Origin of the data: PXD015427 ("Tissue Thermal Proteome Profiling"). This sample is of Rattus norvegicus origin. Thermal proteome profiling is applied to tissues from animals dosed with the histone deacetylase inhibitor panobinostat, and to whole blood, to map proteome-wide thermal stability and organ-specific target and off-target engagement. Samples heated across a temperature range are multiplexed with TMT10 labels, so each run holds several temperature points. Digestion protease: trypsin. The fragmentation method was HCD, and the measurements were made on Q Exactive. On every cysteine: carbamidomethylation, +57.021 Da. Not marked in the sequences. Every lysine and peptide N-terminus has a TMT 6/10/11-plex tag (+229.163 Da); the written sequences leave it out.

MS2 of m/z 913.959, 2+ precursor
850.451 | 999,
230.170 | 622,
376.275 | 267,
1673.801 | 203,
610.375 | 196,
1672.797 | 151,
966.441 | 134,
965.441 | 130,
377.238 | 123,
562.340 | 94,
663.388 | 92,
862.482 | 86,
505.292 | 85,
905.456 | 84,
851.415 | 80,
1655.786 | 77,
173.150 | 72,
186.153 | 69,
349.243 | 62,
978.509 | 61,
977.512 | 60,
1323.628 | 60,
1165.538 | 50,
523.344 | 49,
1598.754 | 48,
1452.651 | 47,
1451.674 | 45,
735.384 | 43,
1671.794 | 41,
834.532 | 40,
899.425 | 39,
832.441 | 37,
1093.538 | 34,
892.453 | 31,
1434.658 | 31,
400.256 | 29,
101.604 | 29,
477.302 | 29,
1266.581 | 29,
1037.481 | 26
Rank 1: FQTEDDAQTGEK (prob. 0.99)
Calculated mass: 1825.9100 Da
Intensity explained: 44%
Backbone bonds with an ion: 8 of 11
Observed mass: 1825.903 Da
Fragment assignments:
- tag ion, 230.17
- y1, 376.28
- b6 M+1, 966.44
- b6, 965.44
- b1, 377.24
- y3, 562.34
- y4, 663.39
- y6, 862.48
- b2, 505.29
- precursor-NH3(2+), 905.46
- a1, 349.24
- y7 M+1, 978.51
- y7, 977.51
- b4, 735.38
- a2, 477.30